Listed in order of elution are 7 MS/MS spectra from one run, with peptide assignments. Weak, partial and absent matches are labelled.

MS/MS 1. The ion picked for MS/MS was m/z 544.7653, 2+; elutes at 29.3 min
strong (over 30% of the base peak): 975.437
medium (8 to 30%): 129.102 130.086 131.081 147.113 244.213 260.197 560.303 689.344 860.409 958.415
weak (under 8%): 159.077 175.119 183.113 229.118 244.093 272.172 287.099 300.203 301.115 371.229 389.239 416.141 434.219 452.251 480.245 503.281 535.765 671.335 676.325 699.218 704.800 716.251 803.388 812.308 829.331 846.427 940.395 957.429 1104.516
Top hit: IDGDLDDGLR
Est. probability: 80%
Assigned peaks:
y9	975.437
y8	860.409
y9-NH3	958.415
y7	803.388
y9-H2O	957.429
y1	175.119
b2	229.118
y6-NH3	671.335

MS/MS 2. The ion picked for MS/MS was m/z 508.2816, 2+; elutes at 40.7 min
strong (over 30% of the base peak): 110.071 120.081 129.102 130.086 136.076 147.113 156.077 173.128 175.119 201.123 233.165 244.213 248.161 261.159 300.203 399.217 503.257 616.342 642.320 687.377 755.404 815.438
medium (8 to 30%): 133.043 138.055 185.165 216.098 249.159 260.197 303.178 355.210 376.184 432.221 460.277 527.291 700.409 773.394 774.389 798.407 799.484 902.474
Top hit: LFIDTAHAK
Est. probability: 98%
Chemical formula: C47H74N12O13 | Matched intensity: 44%
Assigned peaks:
imm. F	120.081
a2	233.165
y7	755.404
y1-H2O	129.102
y1	147.113
y6	642.320
imm. H	110.071
y1-NH3	130.086
b2	261.159
y2-NH3	201.123
y5	527.291
y8	902.474
y3	355.210
b7	798.407
internal-FID	376.184
Further peaks fit a co-eluting peptide: SLQAIAEQR, charge 2, m/z 508.28; its peaks: y1 175.119, y2 303.178, y3 432.221, y4 503.257, y5 616.342, y6 687.377, y7 815.438

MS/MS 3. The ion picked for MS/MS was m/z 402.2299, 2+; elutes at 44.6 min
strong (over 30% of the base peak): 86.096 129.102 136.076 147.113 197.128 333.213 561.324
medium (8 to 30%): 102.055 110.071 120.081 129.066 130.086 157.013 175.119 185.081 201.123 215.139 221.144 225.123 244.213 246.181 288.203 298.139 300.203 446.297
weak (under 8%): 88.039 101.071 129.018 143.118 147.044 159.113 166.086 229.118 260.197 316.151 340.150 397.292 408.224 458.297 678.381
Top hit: EIDISVK
Est. probability: 95%
Chemical formula: C35H62N8O13 | Matched intensity: 58%
Assigned peaks:
imm. L/I	86.096
y5	561.324
y1	147.113
y3	333.213
y1-H2O	129.102
a2	215.139
y1-NH3	130.086
internal-IS	201.123
y2	246.181
y4	446.297
a1	102.055
b2-H2O	225.123
internal-DIS-H2O	298.139
internal-ID	229.118
internal-DIS	316.151
b3-H2O	340.150
imm. D	88.039

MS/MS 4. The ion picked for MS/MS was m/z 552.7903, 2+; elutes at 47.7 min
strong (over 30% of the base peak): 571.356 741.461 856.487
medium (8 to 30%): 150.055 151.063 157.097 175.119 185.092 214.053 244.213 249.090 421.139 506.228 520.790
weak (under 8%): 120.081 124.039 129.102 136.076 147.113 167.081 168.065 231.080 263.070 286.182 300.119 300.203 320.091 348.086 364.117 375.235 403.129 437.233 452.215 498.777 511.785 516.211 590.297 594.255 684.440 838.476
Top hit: no reliable match

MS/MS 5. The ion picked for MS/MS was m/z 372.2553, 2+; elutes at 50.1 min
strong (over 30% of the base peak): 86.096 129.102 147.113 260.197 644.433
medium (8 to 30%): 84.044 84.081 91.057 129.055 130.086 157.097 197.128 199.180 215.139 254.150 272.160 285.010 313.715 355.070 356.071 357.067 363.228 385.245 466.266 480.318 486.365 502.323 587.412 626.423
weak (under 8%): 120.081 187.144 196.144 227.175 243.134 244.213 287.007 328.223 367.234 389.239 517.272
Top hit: VGTLLLK
Est. probability: 85%
Chemical formula: C35H66N8O9 | Matched intensity: 74%
Assigned peaks:
y6	644.433
imm. L/I	86.096
y2	260.197
y1	147.113
a2	129.102
y6-H2O	626.423
internal-GTLL	385.245
internal-GTL-H2O	254.150
b2	157.097
y5	587.412
internal-GTL	272.160
y1-NH3	130.086
internal-TL-H2O	197.128
imm. K-NH3	84.081
y4	486.365
internal-TL	215.139
internal-LL-CO	199.180
y6-H2O^2	313.715
internal-TLL	328.223
internal-LL	227.175
internal-TL-CO	187.144

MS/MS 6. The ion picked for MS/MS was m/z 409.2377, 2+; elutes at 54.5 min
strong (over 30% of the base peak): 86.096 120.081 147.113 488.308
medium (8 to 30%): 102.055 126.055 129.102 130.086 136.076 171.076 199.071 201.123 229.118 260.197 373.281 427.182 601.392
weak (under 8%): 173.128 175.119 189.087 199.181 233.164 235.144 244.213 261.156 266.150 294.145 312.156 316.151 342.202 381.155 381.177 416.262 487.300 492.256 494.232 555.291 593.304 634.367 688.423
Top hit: ESLDIIK
Est. probability: 50%
Competing matches: ESLDLLK, 50%
The sequence fits with Ile and with Leu.
Assigned peaks (best match):
imm. L/I	86.096
y1	147.113
y4	488.308
y2	260.197
y1-H2O	129.102
y1-NH3	130.086
y3	373.281
b4-H2O	427.182
y5	601.392
internal-LD	229.118
a1	102.055
internal-SL	201.123
b2-H2O	199.071
internal-LDI	342.202
y6	688.423
internal-SL-CO	173.128
b3-H2O	312.156
internal-SLD	316.151
a2	189.087

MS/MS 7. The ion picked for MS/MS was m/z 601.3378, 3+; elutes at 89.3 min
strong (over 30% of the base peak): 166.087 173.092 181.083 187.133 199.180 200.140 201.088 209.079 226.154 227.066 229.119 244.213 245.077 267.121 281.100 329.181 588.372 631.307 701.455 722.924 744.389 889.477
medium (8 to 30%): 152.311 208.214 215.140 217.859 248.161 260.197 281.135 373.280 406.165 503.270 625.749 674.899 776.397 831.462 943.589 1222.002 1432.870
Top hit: EDIPKFEEIITNLLK
Est. probability: 98%
Chemical formula: C83H136N18O26 | Matched intensity: 39%
Assigned peaks:
y6	701.455
internal-PKFEE	631.307
y5	588.372
b2-H2O	227.066
b2	245.077
y12^2	722.924
internal-ITN	329.181
internal-PKFEEI	744.389
y2	260.197
y3	373.280
y8	943.589

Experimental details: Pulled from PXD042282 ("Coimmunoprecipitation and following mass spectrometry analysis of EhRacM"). Sample source (organism): Entamoeba histolytica HM-1:IMSS. Experimental condition: strain: HM-1:IMSS; material: trophozoites; genotype: HA-EhRacM overexpression; treatment: DSP crosslinking; medium: BIS medium; extract: anti-HA co-immunoprecipitation eluate. Digestion enzyme: trypsin. Which instrument? Orbitrap Fusion Lumos.